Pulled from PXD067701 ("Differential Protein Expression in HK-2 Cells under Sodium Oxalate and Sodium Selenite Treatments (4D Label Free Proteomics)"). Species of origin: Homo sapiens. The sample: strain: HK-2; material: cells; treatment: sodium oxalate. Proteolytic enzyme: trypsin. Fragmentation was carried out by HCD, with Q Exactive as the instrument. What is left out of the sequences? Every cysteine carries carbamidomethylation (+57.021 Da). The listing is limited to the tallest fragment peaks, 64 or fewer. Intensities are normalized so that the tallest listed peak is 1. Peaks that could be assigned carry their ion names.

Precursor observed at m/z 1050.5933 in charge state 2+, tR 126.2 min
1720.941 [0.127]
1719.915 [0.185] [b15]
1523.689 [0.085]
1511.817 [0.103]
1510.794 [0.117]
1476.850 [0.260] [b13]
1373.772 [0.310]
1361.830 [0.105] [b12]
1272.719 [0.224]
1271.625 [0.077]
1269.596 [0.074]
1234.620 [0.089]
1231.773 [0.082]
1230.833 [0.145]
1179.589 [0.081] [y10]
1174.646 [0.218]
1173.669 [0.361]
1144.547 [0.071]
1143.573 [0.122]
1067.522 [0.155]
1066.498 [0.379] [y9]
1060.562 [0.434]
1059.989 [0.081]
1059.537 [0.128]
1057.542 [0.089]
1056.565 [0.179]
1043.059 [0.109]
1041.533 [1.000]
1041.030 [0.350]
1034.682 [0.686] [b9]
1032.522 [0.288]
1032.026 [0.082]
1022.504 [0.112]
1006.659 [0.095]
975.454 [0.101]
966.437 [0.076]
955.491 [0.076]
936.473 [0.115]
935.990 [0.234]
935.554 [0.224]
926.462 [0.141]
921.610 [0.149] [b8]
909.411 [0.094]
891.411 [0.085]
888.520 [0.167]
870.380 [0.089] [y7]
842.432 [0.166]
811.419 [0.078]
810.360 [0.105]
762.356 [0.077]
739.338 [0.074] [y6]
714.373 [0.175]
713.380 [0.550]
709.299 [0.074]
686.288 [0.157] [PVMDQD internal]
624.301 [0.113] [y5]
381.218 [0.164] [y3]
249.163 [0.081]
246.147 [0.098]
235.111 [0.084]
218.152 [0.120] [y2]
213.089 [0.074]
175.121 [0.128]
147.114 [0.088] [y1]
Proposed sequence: RPILQSLLLPVMDQDYAK
Confidence: 90%
Other candidates: n/a
Modified residues: none | Elemental formula: C95H158N24O27S | Error: +12.9 ppm | Intensity explained: 24% | Organism: Homo sapiens | Observed mass: 2099.172 Da | Order not shown by the fragments: R1-L8, P10-V11, Q14-D15